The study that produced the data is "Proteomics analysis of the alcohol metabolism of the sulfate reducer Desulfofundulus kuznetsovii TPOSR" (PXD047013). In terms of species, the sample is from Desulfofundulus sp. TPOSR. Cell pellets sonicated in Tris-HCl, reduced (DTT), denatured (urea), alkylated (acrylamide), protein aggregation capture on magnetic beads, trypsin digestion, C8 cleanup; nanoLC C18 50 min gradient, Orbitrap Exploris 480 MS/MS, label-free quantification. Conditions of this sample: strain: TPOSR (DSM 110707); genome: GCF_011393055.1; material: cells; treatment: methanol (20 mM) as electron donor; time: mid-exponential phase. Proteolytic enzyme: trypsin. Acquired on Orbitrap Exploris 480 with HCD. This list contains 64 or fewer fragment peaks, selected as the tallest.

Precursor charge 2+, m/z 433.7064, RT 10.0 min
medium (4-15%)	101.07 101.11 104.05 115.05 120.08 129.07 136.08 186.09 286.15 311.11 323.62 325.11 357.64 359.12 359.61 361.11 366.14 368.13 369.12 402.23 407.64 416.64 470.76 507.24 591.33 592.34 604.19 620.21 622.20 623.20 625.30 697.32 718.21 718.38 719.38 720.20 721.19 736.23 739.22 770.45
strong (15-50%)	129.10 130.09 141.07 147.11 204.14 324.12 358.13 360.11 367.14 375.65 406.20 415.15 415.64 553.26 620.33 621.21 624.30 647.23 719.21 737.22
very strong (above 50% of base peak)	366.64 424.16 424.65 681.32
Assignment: GGAGAFSDGK, probability 99%
PTMs: none
Formula: C36H55N11O14
Monoisotopic mass: 865.3930 Da
Measured neutral mass: 865.398 Da
Peptide ends: one end was not made by the enzyme
What each peak is:
* 101.11 = imm(K)
* 115.05 = b2
* 120.08 = imm(F)
* 129.10 = y1-H2O
* 130.09 = y1-NH3
* 147.11 = y1
* 186.09 = b3
* 204.14 = y2
* 406.20 = y4
* 553.26 = y5
* 624.30 = y6
* 681.32 = y7